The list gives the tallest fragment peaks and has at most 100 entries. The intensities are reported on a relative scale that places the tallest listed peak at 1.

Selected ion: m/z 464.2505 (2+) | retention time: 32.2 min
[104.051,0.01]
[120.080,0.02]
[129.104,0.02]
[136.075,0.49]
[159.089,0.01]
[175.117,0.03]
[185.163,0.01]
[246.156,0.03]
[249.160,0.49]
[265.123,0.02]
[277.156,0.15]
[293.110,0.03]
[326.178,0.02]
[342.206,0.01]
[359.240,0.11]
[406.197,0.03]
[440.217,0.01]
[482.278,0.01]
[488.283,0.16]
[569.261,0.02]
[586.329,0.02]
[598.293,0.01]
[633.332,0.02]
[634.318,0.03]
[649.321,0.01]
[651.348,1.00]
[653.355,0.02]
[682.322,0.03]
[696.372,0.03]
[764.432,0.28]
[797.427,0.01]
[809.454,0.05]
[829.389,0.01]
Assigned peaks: 651.348 [y5], 249.160 [a2], 136.075 [imm. Y], 764.432 [y6], 488.283 [y4], 277.156 [b2], 359.240 [y3], 175.117 [y1], 246.156 [y2], 406.197 [int LYE], 634.318 [y5-NH3], 326.178 [y5 2+], 633.332 [y5-H2O], 569.261 [b4], 440.217 [b3]
Call: YLYEIAR, 99%
Theoretical neutral mass: 926.4862 Da; Mass error: +0.3 ppm; Cleavages seen: 6 of 6; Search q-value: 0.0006; Residues the ladder does not order: none

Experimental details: The study's record names Homo sapiens and Trypanosoma cruzi cruzi. Enzyme: trypsin. For these measurements the instrument was TripleTOF 6600.